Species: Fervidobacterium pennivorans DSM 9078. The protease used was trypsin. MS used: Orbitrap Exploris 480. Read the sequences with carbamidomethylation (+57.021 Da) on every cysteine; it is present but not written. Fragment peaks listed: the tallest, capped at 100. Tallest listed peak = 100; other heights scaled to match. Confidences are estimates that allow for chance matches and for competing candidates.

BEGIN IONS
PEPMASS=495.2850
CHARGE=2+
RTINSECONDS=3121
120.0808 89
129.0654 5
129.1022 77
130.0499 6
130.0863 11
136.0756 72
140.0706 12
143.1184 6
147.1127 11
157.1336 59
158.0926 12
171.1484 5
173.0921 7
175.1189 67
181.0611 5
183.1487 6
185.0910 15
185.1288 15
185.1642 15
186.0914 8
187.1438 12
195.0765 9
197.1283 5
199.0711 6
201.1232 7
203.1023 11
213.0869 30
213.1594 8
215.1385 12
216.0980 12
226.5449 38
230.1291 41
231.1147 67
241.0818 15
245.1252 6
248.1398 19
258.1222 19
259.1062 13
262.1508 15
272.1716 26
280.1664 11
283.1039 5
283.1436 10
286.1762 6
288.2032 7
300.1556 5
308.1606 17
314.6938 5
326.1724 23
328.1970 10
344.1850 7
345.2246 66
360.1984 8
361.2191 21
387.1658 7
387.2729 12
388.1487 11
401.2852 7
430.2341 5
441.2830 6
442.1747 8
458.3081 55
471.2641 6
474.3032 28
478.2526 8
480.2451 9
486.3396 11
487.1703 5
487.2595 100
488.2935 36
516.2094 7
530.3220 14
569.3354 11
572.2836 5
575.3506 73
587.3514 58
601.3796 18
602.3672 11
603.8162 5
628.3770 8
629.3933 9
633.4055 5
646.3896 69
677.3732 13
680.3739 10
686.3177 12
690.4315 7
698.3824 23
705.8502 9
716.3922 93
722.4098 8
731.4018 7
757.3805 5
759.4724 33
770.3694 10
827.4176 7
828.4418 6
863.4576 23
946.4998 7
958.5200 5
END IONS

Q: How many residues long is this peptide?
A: A total of 9 residues.

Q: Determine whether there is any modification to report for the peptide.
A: No, none.

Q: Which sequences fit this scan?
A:
* ETLATLVSR (firm, 99%)

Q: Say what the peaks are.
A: 158.0926 = y1-NH3; 175.1189 = y1; 203.1023 = a2; 213.0869 = b2-H2O; 245.1252 = y2-NH3; 262.1508 = y2; 286.1762 = internal TLA; 314.6938 = y6-H2O^2+; 326.1724 = b3-H2O; 344.1850 = b3; 361.2191 = y3; 474.3032 = y4; 575.3506 = y5; 628.3770 = y6-H2O; 646.3896 = y6; 759.4724 = y7